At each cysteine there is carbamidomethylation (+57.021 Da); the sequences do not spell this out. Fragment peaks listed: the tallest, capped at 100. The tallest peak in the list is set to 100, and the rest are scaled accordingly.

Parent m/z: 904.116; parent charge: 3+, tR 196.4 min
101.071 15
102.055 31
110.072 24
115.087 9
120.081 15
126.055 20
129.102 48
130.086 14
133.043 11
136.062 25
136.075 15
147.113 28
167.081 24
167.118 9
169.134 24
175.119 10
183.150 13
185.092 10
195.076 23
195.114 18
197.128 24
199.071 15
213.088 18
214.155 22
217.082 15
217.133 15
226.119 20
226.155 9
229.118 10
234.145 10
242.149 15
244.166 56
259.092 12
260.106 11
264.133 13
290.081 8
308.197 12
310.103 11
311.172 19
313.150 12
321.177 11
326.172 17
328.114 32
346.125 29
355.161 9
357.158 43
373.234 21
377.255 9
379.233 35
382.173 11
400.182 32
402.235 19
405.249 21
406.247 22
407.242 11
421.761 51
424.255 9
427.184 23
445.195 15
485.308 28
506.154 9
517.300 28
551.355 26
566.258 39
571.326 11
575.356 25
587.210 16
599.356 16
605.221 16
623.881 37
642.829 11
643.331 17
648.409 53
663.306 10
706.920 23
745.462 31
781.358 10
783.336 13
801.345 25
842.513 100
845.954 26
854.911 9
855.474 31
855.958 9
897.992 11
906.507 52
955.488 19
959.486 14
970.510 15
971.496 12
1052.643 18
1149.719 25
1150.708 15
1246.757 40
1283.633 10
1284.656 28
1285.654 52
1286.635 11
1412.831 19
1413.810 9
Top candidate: ESEVCPVPTNSPS(+79.97)PPPLPPPPPLPK
Confidence: 0.60
Not ruled out: ESEVCPVPTNS(+79.97)PSPPPLPPPPPLPK 0.40
The peaks do not settle the modification site.
Species: Homo sapiens
Ions assigned for the first candidate: a1+ 102.06; y1-H2O+ 129.10; y1-NH3+ 130.09; imm(C(cam)) 133.04; y1+ 147.11; SP-H2O internal 167.08; PP-CO internal 167.12; PV-CO internal 169.13; SP internal 185.09; PP internal 195.11; PV internal 197.13; b2-H2O+ 199.07; b2+ 217.08; y2-H2O+ 226.16; EV internal 229.12; y2+ 244.17; VC internal 260.11; PPL internal 308.20; PTN internal 313.15; b3-H2O+ 328.11; b3+ 346.13; VCP internal 357.16; y7++ 373.23; PTNS internal 400.18; PPPL internal 405.25; y8++ 421.76; b4-H2O+ 427.18; b4+ 445.20; y5+ 551.36; y11++ 575.36; b5-H2O+ 587.21; PPPLPP internal 599.36; b5+ 605.22; y12++ 623.88; y6+ 648.41; y14-H3PO4++ 706.92; y7+ 745.46; b7-H2O+ 783.34; b7+ 801.35; y8+ 842.51; y18-H3PO4++ 906.51; y18++ 955.49; y10+ 1052.64; y12+ 1246.76; y14-H3PO4+ 1412.83

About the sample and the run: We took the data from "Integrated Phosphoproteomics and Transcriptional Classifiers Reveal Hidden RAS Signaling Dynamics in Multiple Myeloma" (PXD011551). The biological source of the sample is Homo sapiens. Digestion: trypsin. MS2 spectra: HCD, acquired on Q Exactive Plus.